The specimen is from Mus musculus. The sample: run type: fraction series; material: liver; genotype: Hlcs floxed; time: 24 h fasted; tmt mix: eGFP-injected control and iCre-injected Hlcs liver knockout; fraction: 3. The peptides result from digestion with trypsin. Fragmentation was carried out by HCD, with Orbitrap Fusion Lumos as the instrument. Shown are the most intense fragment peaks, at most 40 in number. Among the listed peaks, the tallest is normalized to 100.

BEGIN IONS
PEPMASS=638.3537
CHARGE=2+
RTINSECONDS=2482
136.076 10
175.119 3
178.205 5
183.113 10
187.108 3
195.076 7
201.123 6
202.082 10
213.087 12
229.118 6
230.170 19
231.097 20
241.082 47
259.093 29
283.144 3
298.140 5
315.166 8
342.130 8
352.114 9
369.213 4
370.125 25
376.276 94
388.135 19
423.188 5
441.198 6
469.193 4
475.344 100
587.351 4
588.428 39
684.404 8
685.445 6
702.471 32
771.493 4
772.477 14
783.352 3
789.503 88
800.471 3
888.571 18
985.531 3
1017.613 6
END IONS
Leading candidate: EEEVSNLVK(+229.16)
Posterior probability: 99%
Not ruled out: none close
Mods: a TMT 6/10/11-plex tag on K9; Chemical formula: C52[13C]4H95N12[15N]O20; Calculated mass: 1274.6921 Da; Matched intensity: 85%; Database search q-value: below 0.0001; Source protein: Peroxisomal trans-2-enoyl-CoA reductase (Pecr, Q99MZ7); Location: 84-92; Protein's organism: Mus musculus; Precursor neutral mass: 1274.693 Da; Order not fixed by the main ion series: none
Labelled peaks:
376.276  y1
475.344  y2
588.428  y3
702.471  y4
789.503  y5
888.571  y6
1017.613  y7
259.093  b2
388.135  b3
685.445  y4-NH3
771.493  y5-H2O
772.477  y5-NH3
241.082  b2-H2O
370.125  b3-H2O
469.193  b4-H2O
783.352  b7-H2O
231.097  a2
187.108  int VS
201.123  int EV-CO
202.082  int SN
229.118  int EV
315.166  int SNL
230.170  cleaved tag